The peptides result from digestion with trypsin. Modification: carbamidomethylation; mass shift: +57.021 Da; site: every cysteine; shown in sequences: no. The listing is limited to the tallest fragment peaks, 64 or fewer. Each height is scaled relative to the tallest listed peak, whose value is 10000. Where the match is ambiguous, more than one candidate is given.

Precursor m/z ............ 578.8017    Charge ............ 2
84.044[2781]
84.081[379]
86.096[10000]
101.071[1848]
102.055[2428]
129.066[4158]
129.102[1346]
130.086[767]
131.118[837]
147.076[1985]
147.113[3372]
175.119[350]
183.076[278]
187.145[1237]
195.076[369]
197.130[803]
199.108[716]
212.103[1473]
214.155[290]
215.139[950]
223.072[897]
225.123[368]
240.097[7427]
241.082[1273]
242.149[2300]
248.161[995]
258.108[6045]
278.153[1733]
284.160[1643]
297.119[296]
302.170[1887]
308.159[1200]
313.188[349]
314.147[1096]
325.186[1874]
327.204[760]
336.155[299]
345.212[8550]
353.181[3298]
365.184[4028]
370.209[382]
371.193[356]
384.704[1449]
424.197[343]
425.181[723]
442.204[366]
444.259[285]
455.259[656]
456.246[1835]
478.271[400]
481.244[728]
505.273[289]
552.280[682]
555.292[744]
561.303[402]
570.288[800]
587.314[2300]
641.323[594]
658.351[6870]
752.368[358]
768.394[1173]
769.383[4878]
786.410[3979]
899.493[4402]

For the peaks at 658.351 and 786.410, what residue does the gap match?
The two peaks differ by 128.059; this matches glutamine (Q), residue mass 128.059.

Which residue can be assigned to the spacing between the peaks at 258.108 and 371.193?
Here the gap is 113.085, a match for leucine or isoleucine (L/I) with its residue mass of 113.084.

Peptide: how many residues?
It has 10 residues.

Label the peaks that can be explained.
y1 +K (147.113), y2 +T (248.161), y3 +P (345.212), y5 +NQ (587.314), y6 +A (658.351), y7 +Q (786.410), y8 +I (899.493), b2 +EQ (258.108), b3 +I (371.193), b5 +QA (570.288), y1-H2O (129.102), y1-NH3 (130.086), y3-H2O (327.204), y4-H2O (455.259), y4-NH3 (456.246), y6-NH3 (641.323), y7-H2O (768.394), y7-NH3 (769.383), y7-H2O(2+) (384.704), y9-H2O(2+) (505.273), b2-H2O (240.097), b2-NH3 (241.082), b3-H2O (353.181), b4-H2O (481.244), b5-H2O (552.280), a1 (102.055), internal PT (199.108), internal QI-CO (214.155), internal QI (242.149), internal IQA (313.188), internal QAN (314.147), internal QIQ (370.209), internal QANQ (442.204), imm. E-H2O (84.044), imm. K-NH3 (84.081), imm. L/I (86.096), imm. Q (101.071)

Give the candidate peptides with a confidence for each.
EQIQANQPTK
Estimated probability: 0.99

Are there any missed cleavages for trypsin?
No.

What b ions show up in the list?
b2, b3 and b5.

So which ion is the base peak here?
m/z: 86.096 | Ion: imm. L/I | Description: the immonium ion of leucine or isoleucine